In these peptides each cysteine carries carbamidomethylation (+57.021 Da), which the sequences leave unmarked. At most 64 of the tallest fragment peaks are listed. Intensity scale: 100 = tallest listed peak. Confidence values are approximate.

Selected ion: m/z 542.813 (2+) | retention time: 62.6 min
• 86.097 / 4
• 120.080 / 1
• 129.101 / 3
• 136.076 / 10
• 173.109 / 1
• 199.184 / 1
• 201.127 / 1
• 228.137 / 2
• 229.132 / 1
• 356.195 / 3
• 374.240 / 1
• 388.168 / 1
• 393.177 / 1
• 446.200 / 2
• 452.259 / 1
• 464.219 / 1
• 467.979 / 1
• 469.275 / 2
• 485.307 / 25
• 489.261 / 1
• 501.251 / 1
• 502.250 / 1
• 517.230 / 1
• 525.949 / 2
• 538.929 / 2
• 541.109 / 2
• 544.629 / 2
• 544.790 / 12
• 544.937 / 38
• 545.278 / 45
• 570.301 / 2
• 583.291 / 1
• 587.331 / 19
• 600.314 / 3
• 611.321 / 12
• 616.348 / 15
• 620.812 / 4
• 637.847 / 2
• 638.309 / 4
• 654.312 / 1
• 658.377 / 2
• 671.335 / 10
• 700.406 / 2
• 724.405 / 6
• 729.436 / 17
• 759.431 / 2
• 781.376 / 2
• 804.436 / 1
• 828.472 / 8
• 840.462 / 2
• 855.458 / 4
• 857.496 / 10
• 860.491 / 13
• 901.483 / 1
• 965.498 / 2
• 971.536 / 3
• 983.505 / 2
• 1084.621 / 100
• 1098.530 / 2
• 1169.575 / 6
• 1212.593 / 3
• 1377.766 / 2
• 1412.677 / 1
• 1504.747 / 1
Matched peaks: 86.097: imm. L/I, 129.101: y1-H2O, 228.137: b2, 356.195: b3, 452.259: b4-NH3, 469.275: b4, 485.307: y4, 583.291: b5-NH3, 600.314: b5, 616.348: y5, 729.436: y6, 840.462: y7-NH3, 857.496: y7, 971.536: y8, 1084.621: precursor
Matches:
  INQLMPQLK 99%
PTMs: none
Elemental formula: C48H85N13O13S
Calculated mass: 1083.6111 Da
Bonds covered: 5 of 8
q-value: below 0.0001
Source protein: tRNA/tmRNA (uracil-C(5))-methyltransferase (trmA, Q9RHS9)
Position in protein: 86-94
Precursor neutral mass: 1083.611 Da
Residues the ladder does not order: P6-K9

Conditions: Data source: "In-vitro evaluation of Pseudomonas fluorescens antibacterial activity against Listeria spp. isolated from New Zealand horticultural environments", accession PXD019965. Source species: Pseudomonas fluorescens. The sample: material: cells; medium: BHI broth; time: 24 h growth; extract: whole-cell lysate, tryptic digest. Enzymatic digestion was performed using trypsin. Note that the instrument was TripleTOF 6600.